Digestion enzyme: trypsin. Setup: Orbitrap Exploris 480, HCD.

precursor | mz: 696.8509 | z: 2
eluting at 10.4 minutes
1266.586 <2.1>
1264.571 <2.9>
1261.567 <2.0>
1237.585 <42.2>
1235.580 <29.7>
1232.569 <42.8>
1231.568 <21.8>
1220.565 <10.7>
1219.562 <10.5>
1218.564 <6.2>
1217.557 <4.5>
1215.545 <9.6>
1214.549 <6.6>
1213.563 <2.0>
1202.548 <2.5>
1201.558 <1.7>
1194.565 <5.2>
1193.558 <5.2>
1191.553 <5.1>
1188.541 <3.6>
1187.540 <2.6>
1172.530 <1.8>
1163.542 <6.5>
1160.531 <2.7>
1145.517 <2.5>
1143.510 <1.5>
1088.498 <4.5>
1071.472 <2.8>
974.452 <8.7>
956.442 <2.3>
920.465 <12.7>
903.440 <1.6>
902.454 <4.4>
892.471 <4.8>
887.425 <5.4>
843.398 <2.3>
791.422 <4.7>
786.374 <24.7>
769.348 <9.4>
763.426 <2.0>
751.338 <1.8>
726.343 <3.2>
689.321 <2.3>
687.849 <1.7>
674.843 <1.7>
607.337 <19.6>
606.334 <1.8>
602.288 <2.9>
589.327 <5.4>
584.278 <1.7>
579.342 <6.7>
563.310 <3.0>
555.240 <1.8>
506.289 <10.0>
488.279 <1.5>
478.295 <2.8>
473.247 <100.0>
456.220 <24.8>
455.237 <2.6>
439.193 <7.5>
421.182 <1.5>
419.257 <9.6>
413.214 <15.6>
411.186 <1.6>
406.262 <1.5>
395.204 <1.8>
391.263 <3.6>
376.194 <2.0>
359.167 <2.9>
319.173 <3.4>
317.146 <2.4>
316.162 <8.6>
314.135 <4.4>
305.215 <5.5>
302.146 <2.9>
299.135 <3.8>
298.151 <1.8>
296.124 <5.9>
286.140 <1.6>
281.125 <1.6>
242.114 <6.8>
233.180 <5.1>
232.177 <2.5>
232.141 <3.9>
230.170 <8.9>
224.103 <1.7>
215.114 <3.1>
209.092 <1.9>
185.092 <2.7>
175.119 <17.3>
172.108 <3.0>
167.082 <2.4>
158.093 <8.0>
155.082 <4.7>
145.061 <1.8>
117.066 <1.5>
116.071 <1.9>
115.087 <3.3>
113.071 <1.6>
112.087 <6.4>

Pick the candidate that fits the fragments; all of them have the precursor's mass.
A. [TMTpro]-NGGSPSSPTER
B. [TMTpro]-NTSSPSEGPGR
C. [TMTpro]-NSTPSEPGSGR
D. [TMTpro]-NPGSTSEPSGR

Choice C, [TMTpro]-NSTPSEPGSGR. Matched fragment ions of the b and y series: 3 for A, 8 for B, 15 for C and 5 for D.

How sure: almost certain, 99%
Explained peaks: imm. R-17 112.087; GS-28 internal 117.066; GS internal 145.061; PG internal 155.082; y1-17 158.093; PS-18 internal 167.082; y1 175.119; PS internal 185.092; y2-17 215.114; PGS-18 internal 224.103; y2 232.141; PGS internal 242.114; STP internal 286.140; PSE-18 internal 296.124; PGSG internal 299.135; y3-17 302.146; intact tag 305.215; PSE internal 314.135; y3 319.173; y4-17 359.167; y4 376.194; a1 391.263; PSEP internal 411.186; b1 419.257; y5-18 455.237; y5-17 456.220; y5 473.247; a2 478.295; b2-18 488.279; b2 506.289; PSEPGS internal 555.240; a3 579.342; y6-18 584.278; b3-18 589.327; y6 602.288; b3 607.337; p-18^2 687.849; y7 689.321; a5 763.426; y8-17 769.348; y8 786.374; b5 791.422; y9 887.425; a6 892.471; b6-18 902.454; b6-17 903.440; b6 920.465; y10-18 956.442; y10 974.452; b10-17 1201.558